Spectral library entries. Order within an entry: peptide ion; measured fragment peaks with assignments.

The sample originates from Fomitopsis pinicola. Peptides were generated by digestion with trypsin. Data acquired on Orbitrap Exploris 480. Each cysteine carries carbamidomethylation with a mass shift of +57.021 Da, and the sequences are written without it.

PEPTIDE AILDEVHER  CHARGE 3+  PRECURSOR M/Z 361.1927
120.081 22
129.102 17
135.843 9
136.075 15
137.780 9
147.113 19
157.133 100 a2
158.963 9
164.241 10
173.129 18
175.119 39 y1
185.080 12
185.128 13 b2
189.932 27
201.123 21
209.937 13
226.538 98
226.570 45
229.118 23
232.141 15
248.916 31
249.988 20
266.922 64
267.918 11
270.650 13 y4++
284.895 22
284.934 42
285.872 35
285.914 29
287.026 11
287.871 14
294.187 13
303.926 20
304.161 20 y2
325.988 13
342.902 13
343.018 32
358.164 11 internal LDE
378.920 22
441.222 30 y3
466.272 11
540.290 24 y4
669.331 22 y5
749.338 10
784.356 50 y6
Probability correct: 0.99

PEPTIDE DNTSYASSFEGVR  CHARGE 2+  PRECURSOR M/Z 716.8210
129.102 7
136.076 15 Y immonium
169.133 7
171.077 6
175.119 14 y1
226.551 100
230.078 35 b2
233.132 12
241.396 6
313.117 8 b3-H2O
331.129 7
331.210 13 y3
334.139 9 internal FEG
344.154 6
382.136 11
400.149 8 b4-H2O
694.351 16 y6
781.384 43 y7
852.422 53 y8
866.867 6
956.477 8
986.469 6
1009.453 15
1015.479 39 y9
1080.531 6
1102.516 33 y10
1172.514 10
1264.473 7
Probability correct: 0.99

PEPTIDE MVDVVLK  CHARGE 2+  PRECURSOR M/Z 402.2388
120.081 14
129.102 36 y1-H2O
130.066 12
130.086 20 y1-NH3
132.081 13
136.076 24
147.113 30 y1
158.100 39
159.092 30
170.060 43
175.118 48
185.081 13
187.108 10
201.124 12
203.121 89 a2
215.104 32
219.631 9
226.543 100
226.573 15
249.157 10
260.197 34 y2
288.203 11
290.148 8
306.168 20
314.172 49 internal VDV
334.478 9
346.140 10 b3
359.266 18 y3
360.638 8
383.812 13
419.996 12
420.992 9
458.337 12 y4
474.269 24
573.362 25 y5
672.428 27 y6
740.366 13
779.326 8
Probability correct: 0.99